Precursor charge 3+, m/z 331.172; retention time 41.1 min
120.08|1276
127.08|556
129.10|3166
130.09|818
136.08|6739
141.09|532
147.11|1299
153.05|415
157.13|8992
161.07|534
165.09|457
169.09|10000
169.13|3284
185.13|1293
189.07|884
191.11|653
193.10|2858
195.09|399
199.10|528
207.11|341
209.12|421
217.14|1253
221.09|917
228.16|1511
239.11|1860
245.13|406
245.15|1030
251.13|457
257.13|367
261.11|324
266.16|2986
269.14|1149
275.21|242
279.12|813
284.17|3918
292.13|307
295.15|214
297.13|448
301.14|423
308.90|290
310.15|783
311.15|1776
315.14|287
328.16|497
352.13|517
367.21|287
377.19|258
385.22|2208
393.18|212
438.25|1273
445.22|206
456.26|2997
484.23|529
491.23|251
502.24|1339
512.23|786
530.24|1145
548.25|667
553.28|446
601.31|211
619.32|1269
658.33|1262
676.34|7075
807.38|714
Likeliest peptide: ALMGYATHK
How sure: very high
Modified residues: none | Intensity explained: 62% | Bond coverage: 7 of 8 | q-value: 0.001 | Organism: Homo sapiens | Observed mass: 990.494 Da
Explained peaks:
120.08|1276 = unassigned
127.08|556 = unassigned
129.10|3166 = y1-H2O
130.09|818 = y1-NH3
136.08|6739 = Y immonium
141.09|532 = unassigned
147.11|1299 = y1
153.05|415 = unassigned
157.13|8992 = a2
161.07|534 = MG-CO internal
165.09|457 = unassigned
169.09|10000 = unassigned
169.13|3284 = unassigned
185.13|1293 = b2
189.07|884 = MG internal
191.11|653 = unassigned
193.10|2858 = GY-CO internal
195.09|399 = unassigned
199.10|528 = unassigned
207.11|341 = unassigned
209.12|421 = unassigned
217.14|1253 = LM-CO internal
221.09|917 = GY internal
228.16|1511 = unassigned
239.11|1860 = TH internal
245.13|406 = LM internal
245.15|1030 = unassigned
251.13|457 = unassigned
257.13|367 = unassigned
261.11|324 = unassigned
266.16|2986 = y2-H2O
269.14|1149 = unassigned
275.21|242 = unassigned
279.12|813 = unassigned
284.17|3918 = y2
292.13|307 = GYA internal
295.15|214 = unassigned
297.13|448 = unassigned
301.14|423 = unassigned
308.90|290 = unassigned
310.15|783 = ATH internal
311.15|1776 = unassigned
315.14|287 = unassigned
328.16|497 = unassigned
352.13|517 = MGY internal
367.21|287 = y3-H2O
377.19|258 = unassigned
385.22|2208 = y3
393.18|212 = GYAT internal
438.25|1273 = y4-H2O
445.22|206 = unassigned
456.26|2997 = y4
484.23|529 = unassigned
491.23|251 = unassigned
502.24|1339 = unassigned
512.23|786 = unassigned
530.24|1145 = unassigned
548.25|667 = unassigned
553.28|446 = unassigned
601.31|211 = y5-H2O
619.32|1269 = y5
658.33|1262 = y6-H2O
676.34|7075 = y6
807.38|714 = y7

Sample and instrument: The sample material stems from Homo sapiens. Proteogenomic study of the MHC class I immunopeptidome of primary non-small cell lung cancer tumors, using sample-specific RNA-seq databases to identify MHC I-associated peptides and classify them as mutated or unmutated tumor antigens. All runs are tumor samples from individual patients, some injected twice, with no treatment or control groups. The sample: material: lung tumor tissue; clinical group: non-small cell lung carcinoma; extract: MHC class I immunoprecipitation (W6/32), eluted peptides. These are peptides measured without any protease digest. Acquisition instrument: orbitrap.